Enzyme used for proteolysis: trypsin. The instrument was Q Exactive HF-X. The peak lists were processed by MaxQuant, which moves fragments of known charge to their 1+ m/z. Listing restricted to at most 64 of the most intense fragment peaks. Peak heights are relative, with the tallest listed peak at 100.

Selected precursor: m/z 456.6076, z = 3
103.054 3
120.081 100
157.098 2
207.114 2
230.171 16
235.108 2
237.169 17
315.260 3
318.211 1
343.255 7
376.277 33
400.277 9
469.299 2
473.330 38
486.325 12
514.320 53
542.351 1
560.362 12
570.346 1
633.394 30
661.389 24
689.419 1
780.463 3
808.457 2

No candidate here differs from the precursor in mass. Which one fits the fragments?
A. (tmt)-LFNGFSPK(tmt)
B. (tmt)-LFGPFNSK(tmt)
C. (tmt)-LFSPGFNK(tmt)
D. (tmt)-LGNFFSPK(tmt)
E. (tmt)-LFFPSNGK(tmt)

Candidate D: (tmt)-LGNFFSPK(tmt). A count of matched b and y ions gives 7 for A, 2 for B, 2 for C, 9 for D and 2 for E.

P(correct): 99%
Assigned peaks: 120.081: imm F, 207.114: int FS-CO, 230.171: tag ion, 235.108: int FS, 237.169: y2 2+, 315.260: a1, 343.255: b1, 376.277: y1, 400.277: b2, 473.330: y2, 486.325: a3, 514.320: b3, 542.351: y3-H2O, 560.362: y3, 633.394: a4, 661.389: b4, 689.419: y4-H2O, 780.463: a5, 808.457: b5